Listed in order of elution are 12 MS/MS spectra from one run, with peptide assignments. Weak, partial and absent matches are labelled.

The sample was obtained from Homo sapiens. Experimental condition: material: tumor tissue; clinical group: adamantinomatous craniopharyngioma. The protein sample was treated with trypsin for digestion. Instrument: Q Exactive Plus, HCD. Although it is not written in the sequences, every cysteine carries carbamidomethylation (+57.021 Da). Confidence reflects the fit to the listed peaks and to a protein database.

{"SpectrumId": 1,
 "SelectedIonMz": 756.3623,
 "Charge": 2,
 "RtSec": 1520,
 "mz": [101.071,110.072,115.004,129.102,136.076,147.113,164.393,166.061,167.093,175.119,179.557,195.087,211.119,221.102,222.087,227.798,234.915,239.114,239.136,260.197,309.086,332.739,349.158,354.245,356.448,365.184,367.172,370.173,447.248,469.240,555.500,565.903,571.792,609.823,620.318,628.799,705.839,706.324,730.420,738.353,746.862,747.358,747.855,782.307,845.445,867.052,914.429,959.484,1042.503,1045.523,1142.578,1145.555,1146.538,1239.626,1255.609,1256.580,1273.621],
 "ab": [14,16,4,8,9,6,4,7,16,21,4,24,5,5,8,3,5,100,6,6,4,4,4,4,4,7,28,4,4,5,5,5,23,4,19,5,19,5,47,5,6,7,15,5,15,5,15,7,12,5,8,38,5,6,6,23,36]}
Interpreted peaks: 101.071 immonium Q, 110.072 immonium H, 175.119 y1, 211.119 a2, 221.102 b2-H2O, 239.114 b2, 349.158 b3-H2O, 367.172 b3, 628.799 y12-NH3^2, 705.839 y13^2, 730.420 y7, 747.358 p-H2O^2, 747.855 p-NH3^2, 782.307 b7, 845.445 y8, 959.484 y9, 1145.555 y11, 1255.609 y12-H2O, 1256.580 y12-NH3, 1273.621 y12
Candidates:
1. THQGENN[+0.9840]GLANSIR (99%)
Monoisotopic mass: 1510.7124 Da
Intensity explained: 60%
Protein's organism: Homo sapiens

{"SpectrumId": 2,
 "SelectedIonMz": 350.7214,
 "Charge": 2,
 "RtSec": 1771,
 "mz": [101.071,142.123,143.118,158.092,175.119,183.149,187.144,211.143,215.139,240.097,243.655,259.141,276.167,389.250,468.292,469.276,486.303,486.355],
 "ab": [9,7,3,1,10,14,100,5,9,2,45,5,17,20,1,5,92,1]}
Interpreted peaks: none made
Candidates: unassigned

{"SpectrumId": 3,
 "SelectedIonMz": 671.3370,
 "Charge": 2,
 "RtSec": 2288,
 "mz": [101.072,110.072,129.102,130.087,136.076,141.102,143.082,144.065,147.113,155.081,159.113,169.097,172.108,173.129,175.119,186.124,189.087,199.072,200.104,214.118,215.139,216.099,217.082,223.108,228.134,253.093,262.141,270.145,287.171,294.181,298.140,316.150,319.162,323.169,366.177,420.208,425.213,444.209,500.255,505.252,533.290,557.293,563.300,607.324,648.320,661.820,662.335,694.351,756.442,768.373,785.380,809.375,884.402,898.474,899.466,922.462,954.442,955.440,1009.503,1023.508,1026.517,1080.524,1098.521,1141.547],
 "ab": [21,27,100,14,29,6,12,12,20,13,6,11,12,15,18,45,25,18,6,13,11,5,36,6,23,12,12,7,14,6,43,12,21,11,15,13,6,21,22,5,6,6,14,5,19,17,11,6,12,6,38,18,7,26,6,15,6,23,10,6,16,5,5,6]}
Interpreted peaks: 101.072 immonium Q, 110.072 immonium H, 186.124 int(GK), 189.087 a2, 199.072 b2-H2O, 215.139 int(IT), 217.082 b2, 228.134 int(VQ), 253.093 int(HD), 262.141 y2, 287.171 int(TGK), 298.140 b3-H2O, 316.150 b3, 319.162 y3, 366.177 int(IHD), 420.208 y4, 444.209 b4, 505.252 y9-NH3^2, 533.290 y5, 557.293 b5, 563.300 y10^2, 648.320 y6, 662.335 p-H2O^2, 694.351 b6, 785.380 y7, 809.375 b7, 898.474 y8, 922.462 b8, 1009.503 y9-NH3, 1023.508 b9, 1026.517 y9, 1080.524 b10
Candidates:
1. DTVQIHDITGKD (99%)
Monoisotopic mass: 1340.6572 Da
Intensity explained: 56%
Protein's organism: Homo sapiens
Peptide ends: one end was not made by the enzyme

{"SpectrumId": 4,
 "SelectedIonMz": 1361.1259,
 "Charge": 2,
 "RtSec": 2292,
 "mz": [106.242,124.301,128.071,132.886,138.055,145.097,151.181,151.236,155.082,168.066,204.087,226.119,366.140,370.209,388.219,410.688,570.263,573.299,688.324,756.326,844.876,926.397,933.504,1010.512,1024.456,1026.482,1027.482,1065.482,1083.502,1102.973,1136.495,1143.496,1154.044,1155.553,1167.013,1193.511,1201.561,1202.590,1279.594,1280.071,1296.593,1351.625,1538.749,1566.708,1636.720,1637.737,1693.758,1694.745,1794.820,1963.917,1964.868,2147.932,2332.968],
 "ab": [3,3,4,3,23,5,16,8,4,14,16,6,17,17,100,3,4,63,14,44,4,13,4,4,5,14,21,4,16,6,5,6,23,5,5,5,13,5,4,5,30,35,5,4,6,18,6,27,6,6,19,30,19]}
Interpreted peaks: 155.082 b2, 1026.482 b11, 1027.482 b11 iso1, 1065.482 b12-H2O, 1083.502 b12, 1279.594 y11, 1351.625 p-NH3^2, 1636.720 y15, 1637.737 y15 iso1, 1693.758 y16, 1794.820 y17
Candidates:
1. GPVPAATNGCTGDANGHLQEEPPMPTT isolated at M+2 (45%)
2. GPVPAATN[+0.9840]GCTGDANGHLQEEPPMPTT isolated at M+1 (5%)
3. something else (50%)
Deamidation and a 13C precursor both add about 1 Da.

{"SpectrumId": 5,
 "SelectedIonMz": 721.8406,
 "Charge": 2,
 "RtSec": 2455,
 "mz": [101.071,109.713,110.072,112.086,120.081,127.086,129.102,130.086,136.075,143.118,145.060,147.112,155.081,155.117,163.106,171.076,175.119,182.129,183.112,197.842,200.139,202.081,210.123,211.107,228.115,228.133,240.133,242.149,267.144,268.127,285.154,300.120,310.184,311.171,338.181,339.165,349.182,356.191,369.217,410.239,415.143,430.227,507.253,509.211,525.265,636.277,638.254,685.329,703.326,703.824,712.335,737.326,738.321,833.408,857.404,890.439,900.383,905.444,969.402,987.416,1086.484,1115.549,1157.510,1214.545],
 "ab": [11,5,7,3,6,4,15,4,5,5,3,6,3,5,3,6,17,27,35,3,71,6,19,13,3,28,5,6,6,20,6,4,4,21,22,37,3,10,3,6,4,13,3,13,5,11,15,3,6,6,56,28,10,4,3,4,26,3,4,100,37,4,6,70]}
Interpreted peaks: 101.071 a1, 112.086 immonium R-NH3, 136.075 immonium Y, 175.119 y1, 200.139 a2, 210.123 b2-H2O, 211.107 b2-NH3, 228.133 b2, 267.144 b3-H2O, 268.127 b3-NH3, 285.154 b3, 338.181 b4-H2O, 339.165 b4-NH3, 349.182 y3, 356.191 b4, 509.211 y4, 525.265 b6-NH3, 638.254 y5, 712.335 p-H2O^2, 737.326 y6, 900.383 y7, 969.402 y8-H2O, 987.416 y8, 1086.484 y9, 1214.545 y11
Candidates:
1. QVGAVSYVECSSR isolated at M+1 (99%)
Monoisotopic mass: 1440.6667 Da
Intensity explained: 70%
Protein's organism: Homo sapiens

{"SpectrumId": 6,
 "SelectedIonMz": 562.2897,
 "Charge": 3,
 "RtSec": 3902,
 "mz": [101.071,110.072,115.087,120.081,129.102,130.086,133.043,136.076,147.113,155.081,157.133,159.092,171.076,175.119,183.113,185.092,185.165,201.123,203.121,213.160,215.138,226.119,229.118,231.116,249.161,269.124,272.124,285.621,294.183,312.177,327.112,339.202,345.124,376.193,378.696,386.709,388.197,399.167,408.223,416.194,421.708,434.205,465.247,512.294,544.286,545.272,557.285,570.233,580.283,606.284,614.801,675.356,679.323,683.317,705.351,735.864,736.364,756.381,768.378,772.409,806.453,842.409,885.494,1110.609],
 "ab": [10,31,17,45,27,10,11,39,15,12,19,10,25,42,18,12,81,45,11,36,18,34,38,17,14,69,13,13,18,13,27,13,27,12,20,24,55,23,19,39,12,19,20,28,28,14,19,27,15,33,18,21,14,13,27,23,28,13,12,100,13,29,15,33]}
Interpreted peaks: 101.071 immonium Q, 110.072 immonium H, 133.043 immonium C(cam), 136.076 immonium Y, 175.119 y1, 201.123 a2, 229.118 b2, 312.177 y2, 327.112 int(PSC-H2O), 339.202 int(PQL), 345.124 int(PSC), 386.709 y6^2, 512.294 y4, 570.233 int(PSCPQ), 675.356 y5, 683.317 int(PSCPQL), 772.409 y6, 885.494 y7, 1110.609 y9
Candidates:
1. IDPSCPQLPYTVHR isolated at M+2 (90%)
Monoisotopic mass: 1681.8246 Da
Intensity explained: 35%
Protein's organism: Homo sapiens

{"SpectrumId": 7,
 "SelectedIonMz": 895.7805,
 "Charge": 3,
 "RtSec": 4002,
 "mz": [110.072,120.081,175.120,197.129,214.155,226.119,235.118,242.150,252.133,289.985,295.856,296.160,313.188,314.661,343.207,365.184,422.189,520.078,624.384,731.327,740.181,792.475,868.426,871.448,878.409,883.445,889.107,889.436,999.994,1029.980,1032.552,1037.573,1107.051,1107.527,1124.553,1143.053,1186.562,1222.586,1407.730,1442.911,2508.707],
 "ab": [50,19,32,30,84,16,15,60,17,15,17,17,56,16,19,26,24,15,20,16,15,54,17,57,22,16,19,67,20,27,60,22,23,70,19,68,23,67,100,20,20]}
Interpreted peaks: 110.072 immonium H, 175.120 y1, 197.129 int(PV), 214.155 a2, 235.118 int(HP), 242.150 b2, 296.160 b3-NH3, 313.188 b3, 343.207 y3, 624.384 y6, 792.475 y8, 889.107 p-H2O^3, 889.436 p-NH3^3, 1037.573 y11, 1107.051 y23^2, 1407.730 y15
Candidates:
1. QLASAGTGPCPVHPASN[+0.9840]GTSPAPALPAR isolated at M+2 (90%)
Monoisotopic mass: 2682.3184 Da
Intensity explained: 49%
Protein's organism: Homo sapiens

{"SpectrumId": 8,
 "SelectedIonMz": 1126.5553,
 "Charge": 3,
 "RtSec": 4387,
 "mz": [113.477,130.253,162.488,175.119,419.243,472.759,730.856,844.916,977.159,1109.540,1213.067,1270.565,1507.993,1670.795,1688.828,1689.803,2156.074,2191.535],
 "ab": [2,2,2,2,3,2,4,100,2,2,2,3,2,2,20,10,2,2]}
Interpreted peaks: 175.119 y1, 844.916 b15^2, 1670.795 b15-H2O, 1688.828 b15
Candidates:
1. AVASLPPEQM[+15.9949]FELMKQMKLCVQNSPQEAR isolated at M+1 (10%)
2. AVASLP[+15.9949]PEQMFELMKQMKLCVQNSPQEAR isolated at M+1 (5%)
3. AVASLPP[+15.9949]EQMFELMKQMKLCVQNSPQEAR isolated at M+1 (5%)
4. something else (80%)
The doubt is over which residue is modified.

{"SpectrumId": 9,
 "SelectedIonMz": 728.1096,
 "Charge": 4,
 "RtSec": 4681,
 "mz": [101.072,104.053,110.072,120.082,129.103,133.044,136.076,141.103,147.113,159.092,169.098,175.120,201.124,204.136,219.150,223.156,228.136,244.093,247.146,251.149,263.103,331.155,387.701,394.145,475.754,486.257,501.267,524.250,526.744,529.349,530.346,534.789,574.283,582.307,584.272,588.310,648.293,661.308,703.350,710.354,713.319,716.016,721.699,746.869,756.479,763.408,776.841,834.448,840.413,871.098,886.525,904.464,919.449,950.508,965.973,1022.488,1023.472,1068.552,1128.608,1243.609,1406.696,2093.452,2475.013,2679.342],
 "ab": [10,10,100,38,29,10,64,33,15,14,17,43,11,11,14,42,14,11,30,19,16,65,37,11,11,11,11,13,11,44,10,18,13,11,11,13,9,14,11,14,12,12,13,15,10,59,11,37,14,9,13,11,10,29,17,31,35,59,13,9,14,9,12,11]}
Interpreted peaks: 101.072 immonium Q, 110.072 immonium H, 136.076 immonium Y, 141.103 a2, 159.092 immonium W, 169.098 b2, 175.120 y1, 486.257 y9^2, 501.267 b10^2, 534.789 y10^2, 582.307 b5, 703.350 y13^2, 716.016 b21^3, 746.869 y14^2, 763.408 y7, 834.448 y8, 840.413 b24^3, 871.098 y25^3, 904.464 b9, 1022.488 y20-H2O^2, 1068.552 y10
Candidates:
1. APEQRPPAGPASAWSSSYPHAPYLGSAR isolated at M+1 (90%)
Monoisotopic mass: 2907.4052 Da
Intensity explained: 43%
Protein's organism: Homo sapiens

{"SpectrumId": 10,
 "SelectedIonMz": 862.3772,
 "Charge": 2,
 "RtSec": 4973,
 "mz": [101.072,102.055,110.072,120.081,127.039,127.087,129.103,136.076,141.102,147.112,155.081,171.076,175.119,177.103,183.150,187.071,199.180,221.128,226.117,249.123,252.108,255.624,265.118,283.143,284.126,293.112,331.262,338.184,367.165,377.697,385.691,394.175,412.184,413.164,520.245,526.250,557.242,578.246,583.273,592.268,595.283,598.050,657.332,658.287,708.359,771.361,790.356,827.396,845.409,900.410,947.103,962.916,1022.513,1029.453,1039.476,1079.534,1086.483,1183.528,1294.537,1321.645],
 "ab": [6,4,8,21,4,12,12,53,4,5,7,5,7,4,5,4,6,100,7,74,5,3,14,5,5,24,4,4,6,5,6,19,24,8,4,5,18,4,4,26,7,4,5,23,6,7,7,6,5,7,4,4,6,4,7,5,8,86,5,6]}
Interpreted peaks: 102.055 immonium E, 120.081 immonium F, 127.087 int(PG-CO), 129.103 y1-H2O, 136.076 immonium Y, 147.112 y1, 155.081 int(PG), 187.071 int(GE), 221.128 a2, 249.123 b2, 265.118 int(TY), 284.126 int(EPG), 293.112 int(YE), 394.175 y3, 412.184 b3, 413.164 int(EPGE), 526.250 int(PGEEI), 557.242 y4, 592.268 y10^2, 658.287 y5, 771.361 y6, 900.410 y7, 1029.453 y8, 1086.483 y9, 1183.528 y10
Candidates:
1. TFYEPGEEITYSCK (99%)
Monoisotopic mass: 1722.7447 Da
Intensity explained: 76%
Protein's organism: Homo sapiens

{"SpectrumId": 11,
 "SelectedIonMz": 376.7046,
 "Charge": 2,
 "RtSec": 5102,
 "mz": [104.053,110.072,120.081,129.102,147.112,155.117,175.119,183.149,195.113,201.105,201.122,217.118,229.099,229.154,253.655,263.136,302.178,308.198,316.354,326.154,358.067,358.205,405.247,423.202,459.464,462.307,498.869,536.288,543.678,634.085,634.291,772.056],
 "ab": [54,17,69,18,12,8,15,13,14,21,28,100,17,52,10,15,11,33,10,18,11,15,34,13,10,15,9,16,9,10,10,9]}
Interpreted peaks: 104.053 immonium M, 201.105 a2, 217.118 y2, 229.099 b2, 308.198 int(PPL), 326.154 b3, 405.247 int(PPPL), 423.202 b4, 536.288 b5
Candidates:
1. MPPPLPT (90%)
Monoisotopic mass: 751.3938 Da
Intensity explained: 44%
Peptide ends: one end was not made by the enzyme

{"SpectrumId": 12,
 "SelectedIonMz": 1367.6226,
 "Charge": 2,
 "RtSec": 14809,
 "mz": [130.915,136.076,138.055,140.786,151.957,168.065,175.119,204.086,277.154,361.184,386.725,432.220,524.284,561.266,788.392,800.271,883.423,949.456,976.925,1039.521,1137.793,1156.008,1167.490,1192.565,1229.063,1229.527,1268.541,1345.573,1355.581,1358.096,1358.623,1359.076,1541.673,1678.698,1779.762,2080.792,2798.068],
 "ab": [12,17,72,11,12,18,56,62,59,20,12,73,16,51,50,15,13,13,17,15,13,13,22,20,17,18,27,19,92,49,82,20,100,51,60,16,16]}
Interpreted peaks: 136.076 immonium Y, 175.119 y1, 277.154 b2, 361.184 y3, 432.220 y4, 561.266 y5, 788.392 y8, 883.423 b8, 1192.565 b11, 1229.063 y23^2, 1268.541 y12, 1355.581 y13, 1358.096 p-H2O^2, 1358.623 p-NH3^2, 1541.673 y14, 1678.698 y15, 1779.762 y16
Candidates:
1. IYFAGTETATHWSGYMEGAVEAGER isolated at M+1 (99%)
Monoisotopic mass: 2732.2177 Da
Intensity explained: 67%
Protein's organism: Homo sapiens